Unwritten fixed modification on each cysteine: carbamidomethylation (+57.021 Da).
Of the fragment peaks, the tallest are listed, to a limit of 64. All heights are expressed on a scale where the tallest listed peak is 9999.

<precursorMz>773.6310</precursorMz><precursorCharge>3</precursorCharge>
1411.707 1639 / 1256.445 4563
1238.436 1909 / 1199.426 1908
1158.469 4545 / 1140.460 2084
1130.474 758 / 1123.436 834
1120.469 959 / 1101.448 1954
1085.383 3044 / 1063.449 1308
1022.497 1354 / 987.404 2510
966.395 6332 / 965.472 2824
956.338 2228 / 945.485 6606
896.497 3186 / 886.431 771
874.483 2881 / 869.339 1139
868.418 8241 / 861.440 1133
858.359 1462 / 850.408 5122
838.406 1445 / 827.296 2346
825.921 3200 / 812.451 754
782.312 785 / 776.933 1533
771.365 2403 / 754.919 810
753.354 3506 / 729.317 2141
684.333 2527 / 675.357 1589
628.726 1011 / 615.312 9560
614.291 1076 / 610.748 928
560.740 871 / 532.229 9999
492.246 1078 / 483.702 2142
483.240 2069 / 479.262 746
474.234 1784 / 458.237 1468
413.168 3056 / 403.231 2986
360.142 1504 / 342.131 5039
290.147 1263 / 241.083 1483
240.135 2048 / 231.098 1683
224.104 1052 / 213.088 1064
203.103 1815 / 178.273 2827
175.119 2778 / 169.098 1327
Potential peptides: {"TEARS(+79.97)SDEENGPPSS(+79.97)PDLDR": "60%", "TEARSS(+79.97)DEENGPPSS(+79.97)PDLDR": "40%"}
Measured neutral mass: 2317.871 Da
Peak annotations, taking the likeliest candidate:
mz,ion
175.12,y1
203.10,a2
213.09,b2-H2O
231.10,b2
290.15,y2
403.23,y3
458.24,b4
483.24,y9-H3PO4++
483.70,y8++
532.23,y9++
560.74,y10++
614.29,b6-H3PO4
615.31,y5
628.73,b11++
684.33,y6-H3PO4
729.32,b7-H3PO4
771.37,y7-H3PO4
782.31,y6
827.30,b7
858.36,b8-H3PO4
868.42,y8-H3PO4
869.34,y7
956.34,b8
965.47,y9-H3PO4
966.40,y8
987.40,b9-H3PO4
1022.50,y10-H3PO4
1063.45,y9
1085.38,b9
1101.45,b10-H3PO4
1120.47,y10
1158.47,b11-H3PO4
1199.43,b10
1238.44,b11-H2O
1256.45,b11

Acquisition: Species in the dataset: Saccharomyces cerevisiae and Homo sapiens. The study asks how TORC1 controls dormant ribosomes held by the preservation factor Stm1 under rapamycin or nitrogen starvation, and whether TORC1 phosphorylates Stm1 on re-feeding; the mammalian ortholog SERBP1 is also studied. Sample conditions: extract: phosphopeptides (Fe(III)-IMAC enrichment). The measurements were made on Orbitrap Fusion Lumos.